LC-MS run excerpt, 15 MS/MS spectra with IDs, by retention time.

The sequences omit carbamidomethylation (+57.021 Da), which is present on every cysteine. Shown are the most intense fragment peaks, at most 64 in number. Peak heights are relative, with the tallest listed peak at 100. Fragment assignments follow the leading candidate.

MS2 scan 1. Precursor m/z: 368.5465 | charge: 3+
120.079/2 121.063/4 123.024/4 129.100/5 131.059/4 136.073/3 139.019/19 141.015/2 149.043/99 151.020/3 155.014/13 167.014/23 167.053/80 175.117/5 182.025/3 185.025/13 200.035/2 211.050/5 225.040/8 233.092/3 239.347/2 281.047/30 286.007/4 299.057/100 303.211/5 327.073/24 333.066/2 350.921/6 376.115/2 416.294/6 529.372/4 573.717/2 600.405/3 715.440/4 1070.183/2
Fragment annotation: y1 = 175.117, y2 = 303.211, y3 = 416.294, y4 = 529.372, y6 = 715.440
Hits:
* KMEDALIKR, 90%
Modified residues: none | Elemental formula: C47H86N14O14S | Monoisotopic mass: 1102.6169 Da | Measured neutral mass: 1102.618 Da | Order not fixed by the main ion series: K1-E3, D4-A5

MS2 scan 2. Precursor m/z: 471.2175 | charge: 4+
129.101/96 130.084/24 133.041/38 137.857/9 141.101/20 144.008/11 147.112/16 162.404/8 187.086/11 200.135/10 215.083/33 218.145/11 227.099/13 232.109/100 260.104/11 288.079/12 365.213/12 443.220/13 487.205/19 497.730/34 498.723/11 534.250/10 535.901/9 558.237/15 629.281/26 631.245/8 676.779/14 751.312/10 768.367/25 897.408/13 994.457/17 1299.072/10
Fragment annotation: y1-H2O = 129.101, y1-NH3 = 130.084, a1 = 133.041, y1 = 147.112, y2 = 218.145, int(PE) = 227.099, a2 = 232.109, b2 = 260.104, int(GDD) = 288.079, y3 = 365.213, y8^2 = 497.730, y12^2 = 676.779, y6 = 768.367, y7 = 897.408, y8 = 994.457
Hits:
* CVAAKGDDAPECDKFAK, 90%
Modified residues: only the fixed ones | Elemental formula: C78H124N22O28S2 | Monoisotopic mass: 1880.8397 Da | Measured neutral mass: 1880.841 Da | Order not fixed by the main ion series: C1-V2, A3-K5, G6-A9, C12-K14

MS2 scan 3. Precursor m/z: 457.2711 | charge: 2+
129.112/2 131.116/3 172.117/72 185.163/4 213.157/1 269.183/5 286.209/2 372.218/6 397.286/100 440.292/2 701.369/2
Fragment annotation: a2 = 185.163, b2 = 213.157, y4 = 372.218, y7 = 701.369
Hits:
* VLETVPGAK, 90%
Modified residues: none | Elemental formula: C41H72N10O13 | Monoisotopic mass: 912.5280 Da | Measured neutral mass: 912.528 Da | Order not fixed by the main ion series: V1-L2, E3-V5, P6-K9

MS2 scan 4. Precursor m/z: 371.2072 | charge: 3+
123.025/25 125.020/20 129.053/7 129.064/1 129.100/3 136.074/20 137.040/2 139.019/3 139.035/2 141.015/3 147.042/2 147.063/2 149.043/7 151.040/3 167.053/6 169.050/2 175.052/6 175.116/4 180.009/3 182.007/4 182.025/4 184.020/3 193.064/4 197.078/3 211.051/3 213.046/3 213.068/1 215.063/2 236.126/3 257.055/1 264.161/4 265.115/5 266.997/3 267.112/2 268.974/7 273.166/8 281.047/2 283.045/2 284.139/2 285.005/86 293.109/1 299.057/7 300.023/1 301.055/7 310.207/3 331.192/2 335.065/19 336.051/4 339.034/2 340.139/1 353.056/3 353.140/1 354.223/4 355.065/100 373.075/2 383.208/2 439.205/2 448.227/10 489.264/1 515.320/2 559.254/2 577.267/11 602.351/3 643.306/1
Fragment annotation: y1 = 175.116, b3 = 340.139, b4 = 439.205, y5 = 515.320, y6 = 602.351
Hits:
* HAMVASGALVR, 90%
Modified residues: none | Elemental formula: C47H82N16O13S | Monoisotopic mass: 1110.5968 Da | Taxon: Arabidopsis thaliana | Measured neutral mass: 1110.600 Da | Order not fixed by the main ion series: H1-M3, G7-V10

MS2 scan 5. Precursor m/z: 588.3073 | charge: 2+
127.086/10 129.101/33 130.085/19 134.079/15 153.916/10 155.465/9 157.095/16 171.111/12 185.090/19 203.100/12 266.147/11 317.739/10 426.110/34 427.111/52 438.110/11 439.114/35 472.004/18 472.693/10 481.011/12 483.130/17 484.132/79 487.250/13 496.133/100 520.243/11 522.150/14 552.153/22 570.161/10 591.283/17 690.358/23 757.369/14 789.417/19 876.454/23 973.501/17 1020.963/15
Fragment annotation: y1-H2O = 129.101, y1-NH3 = 130.085, b2-H2O = 185.090, b2 = 203.100, y9^2 = 487.250, y4 = 520.243, y5 = 591.283, y6 = 690.358, y7 = 789.417, y8 = 876.454, y9 = 973.501
Hits:
* TTPSVVAMNQK, 99%
Modified residues: none | Elemental formula: C49H86N14O17S | Monoisotopic mass: 1174.6016 Da | Measured neutral mass: 1174.600 Da | Order not fixed by the main ion series: M8-K11

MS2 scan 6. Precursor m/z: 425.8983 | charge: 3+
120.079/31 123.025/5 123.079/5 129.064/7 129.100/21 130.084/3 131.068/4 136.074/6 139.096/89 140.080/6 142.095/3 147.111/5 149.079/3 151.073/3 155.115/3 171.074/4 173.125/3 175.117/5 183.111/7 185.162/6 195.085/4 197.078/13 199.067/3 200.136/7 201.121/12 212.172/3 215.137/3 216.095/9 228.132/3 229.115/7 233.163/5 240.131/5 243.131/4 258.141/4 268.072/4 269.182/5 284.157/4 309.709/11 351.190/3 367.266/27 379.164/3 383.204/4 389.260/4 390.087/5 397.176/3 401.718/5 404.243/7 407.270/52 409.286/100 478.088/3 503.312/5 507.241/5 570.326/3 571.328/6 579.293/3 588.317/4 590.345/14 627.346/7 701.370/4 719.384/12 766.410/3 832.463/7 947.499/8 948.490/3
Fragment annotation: y1-H2O = 129.100, y1-NH3 = 130.084, y1 = 147.111, b2-NH3 = 199.067, b2 = 216.095, y2-H2O = 258.141, y6-H2O^2 = 351.190, y3 = 404.243, y4 = 503.312, y10-NH3^2 = 579.293, y5 = 590.345, y6-H2O = 701.370, y6 = 719.384, y7 = 832.463, y8 = 947.499
Hits:
* TNLDLESVKEK, 90%
Modified residues: none | Elemental formula: C54H94N14O21 | Monoisotopic mass: 1274.6718 Da | Measured neutral mass: 1274.673 Da | Order not fixed by the main ion series: T1-N2, K9-E10

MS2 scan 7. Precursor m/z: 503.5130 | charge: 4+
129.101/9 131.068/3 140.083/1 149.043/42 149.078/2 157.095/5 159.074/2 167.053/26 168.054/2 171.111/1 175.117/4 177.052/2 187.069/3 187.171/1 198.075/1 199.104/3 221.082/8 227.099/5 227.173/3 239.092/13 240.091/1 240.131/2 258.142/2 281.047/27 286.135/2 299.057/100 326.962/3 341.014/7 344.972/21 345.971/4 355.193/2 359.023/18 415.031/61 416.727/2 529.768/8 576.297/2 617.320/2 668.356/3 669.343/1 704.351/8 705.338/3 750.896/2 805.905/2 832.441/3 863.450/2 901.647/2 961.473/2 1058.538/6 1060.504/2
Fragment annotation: a2 = 129.101, b2 = 157.095, y1 = 175.117, a3 = 258.142, b3 = 286.135, y7^2 = 416.727, y9^2 = 529.768, y5 = 617.320, y6 = 704.351, y14-H2O^2 = 805.905, y7 = 832.441, y15^2 = 863.450, y8 = 961.473, y9 = 1058.538
Hits:
* VGEPEKAEIPEKSEELAR, 90%
Modified residues: none | Elemental formula: C86H143N23O32 | Monoisotopic mass: 2010.0269 Da | Measured neutral mass: 2010.023 Da | Order not fixed by the main ion series: V1-G2, P4-I9, E14-A17

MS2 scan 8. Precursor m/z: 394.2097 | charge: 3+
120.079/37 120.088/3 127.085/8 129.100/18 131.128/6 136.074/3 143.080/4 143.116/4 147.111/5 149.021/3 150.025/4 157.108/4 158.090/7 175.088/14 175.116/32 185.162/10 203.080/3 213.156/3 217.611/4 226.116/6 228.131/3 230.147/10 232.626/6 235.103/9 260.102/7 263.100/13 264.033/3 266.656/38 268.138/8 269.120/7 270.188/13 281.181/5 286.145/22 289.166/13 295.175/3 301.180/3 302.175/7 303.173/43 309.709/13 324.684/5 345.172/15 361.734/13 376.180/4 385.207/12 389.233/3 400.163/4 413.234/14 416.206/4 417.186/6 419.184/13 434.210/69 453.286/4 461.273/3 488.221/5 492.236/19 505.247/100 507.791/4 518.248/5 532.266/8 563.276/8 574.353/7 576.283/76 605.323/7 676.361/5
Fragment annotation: immonium F = 120.079, int(AA) = 143.080, y1-NH3 = 158.090, int(AM-CO) = 175.088, y1 = 175.116, int(AM) = 203.080, y3^2 = 217.611, b2 = 230.147, int(DF-CO) = 235.103, int(MQ) = 260.102, int(DF) = 263.100, y2-NH3 = 286.145, y2 = 303.173, b3 = 345.172, int(DFL) = 376.180, y3-NH3 = 417.186, y3 = 434.210, y4-NH3 = 488.221, b4 = 492.236, y4 = 505.247, y5 = 576.283, b5 = 605.323, b6 = 676.361
Hits:
* TKDFLAAMQR, 99%
Modified residues: none | Elemental formula: C51H85N15O15S | Monoisotopic mass: 1179.6070 Da | Measured neutral mass: 1179.607 Da | Order not fixed by the main ion series: T1-K2

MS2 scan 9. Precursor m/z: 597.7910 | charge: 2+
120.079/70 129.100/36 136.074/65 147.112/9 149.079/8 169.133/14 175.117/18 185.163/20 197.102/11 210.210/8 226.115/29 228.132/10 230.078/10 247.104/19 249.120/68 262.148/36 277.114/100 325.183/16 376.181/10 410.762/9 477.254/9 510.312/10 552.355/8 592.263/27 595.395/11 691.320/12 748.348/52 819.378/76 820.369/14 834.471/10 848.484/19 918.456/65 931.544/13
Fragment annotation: immonium F = 120.079, y1 = 175.117, int(VAG) = 228.132, a2 = 249.120, y2 = 262.148, b2 = 277.114, b3 = 376.181, y5 = 592.263, y6 = 691.320, y7 = 748.348, y8 = 819.378, y9 = 918.456
Hits:
* FEVAGVNTDSR, 99%
Modified residues: none | Elemental formula: C50H79N15O19 | Monoisotopic mass: 1193.5677 Da | Measured neutral mass: 1193.567 Da | Order not fixed by the main ion series: F1-E2, N7-D9

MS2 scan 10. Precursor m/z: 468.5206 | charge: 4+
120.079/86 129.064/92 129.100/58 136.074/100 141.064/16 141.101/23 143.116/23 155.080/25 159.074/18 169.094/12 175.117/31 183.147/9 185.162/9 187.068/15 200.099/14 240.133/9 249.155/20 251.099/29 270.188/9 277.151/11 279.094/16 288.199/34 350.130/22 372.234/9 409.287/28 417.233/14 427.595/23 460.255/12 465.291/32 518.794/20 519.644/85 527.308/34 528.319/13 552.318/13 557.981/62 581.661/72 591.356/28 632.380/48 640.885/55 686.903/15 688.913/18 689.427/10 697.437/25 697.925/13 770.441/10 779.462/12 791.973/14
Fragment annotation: b2 = 129.064, immonium Y = 136.074, int(AD-CO) = 159.074, y1 = 175.117, int(AD) = 187.068, b3 = 200.099, int(YL-CO) = 249.155, int(DY-CO) = 251.099, y2-H2O = 270.188, int(YL) = 277.151, int(DY) = 279.094, y2 = 288.199, int(ADY) = 350.130, y3 = 417.233, y10^3 = 427.595, y11^3 = 465.291, y8-NH3^2 = 518.794, y12^3 = 519.644, y8^2 = 527.308, y13^3 = 557.981, y14^3 = 581.661, y9^2 = 591.356, y10-NH3^2 = 632.380, y10^2 = 640.885, y11-NH3^2 = 688.913, y11^2 = 697.437, y12-NH3^2 = 770.441
Hits:
* GAADYLVKPLRRNELR, 99%
Modified residues: none | Elemental formula: C82H139N27O23 | Monoisotopic mass: 1870.0537 Da | Measured neutral mass: 1870.053 Da | Order not fixed by the main ion series: G1-A2, P9-N13

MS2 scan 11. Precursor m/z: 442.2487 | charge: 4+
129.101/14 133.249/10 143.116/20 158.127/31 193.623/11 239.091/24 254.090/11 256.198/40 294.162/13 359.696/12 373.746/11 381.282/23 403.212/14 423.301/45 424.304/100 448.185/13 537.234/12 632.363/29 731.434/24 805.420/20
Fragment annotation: y1-H2O = 129.101, b2 = 294.162, b6^2 = 359.696, b7^2 = 403.212, y5 = 632.363, y6 = 731.434, b7 = 805.420
Hits:
* RHPLVDSMVVSEIRK, 90%
Modified residues: none | Elemental formula: C76H132N24O22S | Monoisotopic mass: 1764.9669 Da | Measured neutral mass: 1764.966 Da | Order not fixed by the main ion series: R1-H2, P3-D6, M8-V9, S11-K15

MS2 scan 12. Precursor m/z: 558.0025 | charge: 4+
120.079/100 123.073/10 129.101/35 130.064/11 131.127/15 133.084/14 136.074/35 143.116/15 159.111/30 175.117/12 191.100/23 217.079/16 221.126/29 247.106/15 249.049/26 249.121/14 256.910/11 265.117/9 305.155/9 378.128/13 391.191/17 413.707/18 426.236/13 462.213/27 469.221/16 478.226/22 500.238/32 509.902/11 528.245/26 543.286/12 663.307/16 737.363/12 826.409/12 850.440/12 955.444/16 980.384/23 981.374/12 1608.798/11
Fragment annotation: immonium F = 120.079, immonium Y = 136.074, y1 = 175.117, int(SE) = 217.079, int(DDF) = 378.128, y3 = 391.191, y7^2 = 413.707, y8-H2O^2 = 469.221, y8^2 = 478.226, b4 = 500.238, y4 = 528.245, b5 = 663.307, y7 = 826.409, y8 = 955.444, b8 = 980.384
Hits:
* ERVDYSDDFFEGQIHSER, 90%
Modified residues: none | Elemental formula: C96H137N27O35 | Monoisotopic mass: 2227.9770 Da | Measured neutral mass: 2227.981 Da | Order not fixed by the main ion series: E1-D4, S6-D8, G12-I14, S16-E17

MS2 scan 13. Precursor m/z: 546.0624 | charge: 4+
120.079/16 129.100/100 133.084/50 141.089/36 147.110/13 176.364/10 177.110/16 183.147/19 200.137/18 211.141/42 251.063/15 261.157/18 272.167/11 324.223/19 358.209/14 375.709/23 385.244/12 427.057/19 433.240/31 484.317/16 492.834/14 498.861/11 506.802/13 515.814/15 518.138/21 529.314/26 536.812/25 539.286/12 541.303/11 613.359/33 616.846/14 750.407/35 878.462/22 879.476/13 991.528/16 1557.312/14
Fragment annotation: b2 = 200.137, y2 = 272.167, y6^2 = 375.709, y3 = 385.244, y4 = 484.317, b11^2 = 539.286, b5 = 541.303, y5 = 613.359, y11^2 = 616.846, y6 = 750.407, y7 = 878.462, y18^2 = 991.528
Hits:
* AKLNNHGTLGALLQHEVLPR, 90%
Modified residues: none | Elemental formula: C96H161N31O27 | Monoisotopic mass: 2180.2178 Da | Measured neutral mass: 2180.220 Da | Order not fixed by the main ion series: A1-K2, L3-N5, H6-L9, G10-A11, P19-R20

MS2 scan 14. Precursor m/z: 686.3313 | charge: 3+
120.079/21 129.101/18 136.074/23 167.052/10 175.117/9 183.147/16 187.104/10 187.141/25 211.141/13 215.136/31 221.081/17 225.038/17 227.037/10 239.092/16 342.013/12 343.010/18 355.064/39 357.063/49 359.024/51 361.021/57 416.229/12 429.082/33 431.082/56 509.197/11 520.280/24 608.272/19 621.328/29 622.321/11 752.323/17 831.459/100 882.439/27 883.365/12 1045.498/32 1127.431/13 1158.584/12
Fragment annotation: immonium F = 120.079, y1 = 175.117, y7^2 = 416.229, y4 = 520.280, b6 = 608.272, y5 = 621.328, b8 = 752.323, y7 = 831.459, b9 = 883.365, b11 = 1127.431
Hits:
* EHNGAVSGMEDVPITPFTR, 90%
Modified residues: none | Elemental formula: C88H137N25O30S | Monoisotopic mass: 2055.9684 Da | Measured neutral mass: 2055.972 Da | Order not fixed by the main ion series: E1-V6, S7-G8, E10-D11, P13-I14, P16-T18

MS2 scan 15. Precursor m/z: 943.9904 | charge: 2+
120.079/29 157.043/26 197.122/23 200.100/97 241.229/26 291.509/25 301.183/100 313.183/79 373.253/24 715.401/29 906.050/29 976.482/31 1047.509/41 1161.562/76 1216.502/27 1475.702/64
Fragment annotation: b2 = 200.100, b3 = 313.183, y3 = 373.253, y7 = 715.401, y9 = 976.482, y10 = 1047.509, y11 = 1161.562, y14 = 1475.702
Hits:
* AQLVSNINACTAVGDVVR, 90%
Modified residues: only the fixed ones | Elemental formula: C78H135N25O27S | Monoisotopic mass: 1885.9680 Da | Taxon: Arabidopsis thaliana | Measured neutral mass: 1885.966 Da | Order not fixed by the main ion series: A1-Q2, S5-I7, C10-T11, A12-D15, V16-R18

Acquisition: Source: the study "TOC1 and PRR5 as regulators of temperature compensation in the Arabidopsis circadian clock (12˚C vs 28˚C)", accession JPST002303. Organism of origin: Arabidopsis thaliana. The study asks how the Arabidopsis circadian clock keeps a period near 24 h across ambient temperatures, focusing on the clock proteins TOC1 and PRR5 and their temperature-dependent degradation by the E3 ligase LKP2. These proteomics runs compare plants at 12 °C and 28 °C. Digestion of the proteins employed trypsin. Note that the data were acquired on Orbitrap Exploris 480 with HCD fragmentation.